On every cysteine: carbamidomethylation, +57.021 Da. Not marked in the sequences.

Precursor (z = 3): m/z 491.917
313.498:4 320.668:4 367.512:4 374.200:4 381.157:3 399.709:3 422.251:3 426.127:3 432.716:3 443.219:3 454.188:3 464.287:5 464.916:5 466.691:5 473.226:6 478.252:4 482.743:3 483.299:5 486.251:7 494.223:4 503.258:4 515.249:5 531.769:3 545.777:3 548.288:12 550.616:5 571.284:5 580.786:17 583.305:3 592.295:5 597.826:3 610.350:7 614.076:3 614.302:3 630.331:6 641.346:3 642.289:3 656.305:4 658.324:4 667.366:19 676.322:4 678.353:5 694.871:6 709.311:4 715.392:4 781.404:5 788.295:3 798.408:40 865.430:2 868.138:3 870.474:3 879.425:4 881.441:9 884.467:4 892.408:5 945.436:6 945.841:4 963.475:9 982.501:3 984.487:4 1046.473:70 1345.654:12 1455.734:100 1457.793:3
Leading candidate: QSVITM(+15.99)MGQHAVR (0.99)
Formula: C60H104N20O19S2
Calculated mass: 1472.7228 Da
Explained intensity: 37%
Cleavages seen: 6 of 12
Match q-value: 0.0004
Protein's organism: Phytophthora nicotianae
Order not fixed by the main ion series: S2-I4, Q9-R13
Explained peaks: 1046.473 y9, 798.408 y7, 667.366 y6, 1345.654 y12, 881.441 y8-CH4SO, 610.350 y5, 473.226 y8^2, 945.436 y8, 571.284 y10-H2O^2, 676.322 b6, 658.324 b6-H2O, 454.188 int(MGQH), 399.709 y7^2

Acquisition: Sample from Phytophthora nicotianae. Recorded for this sample: material: zoospore flagella membrane fraction; time: zoospore stage; medium: V8 liquid medium, then 2% water agar for 7 days, zoospores released in water; extract: membrane-enriched (Mem-PER), SDS-PAGE gel band in-gel tryptic digest. Protein cleavage by trypsin. Measurements were performed with timsTOF Pro as the instrument.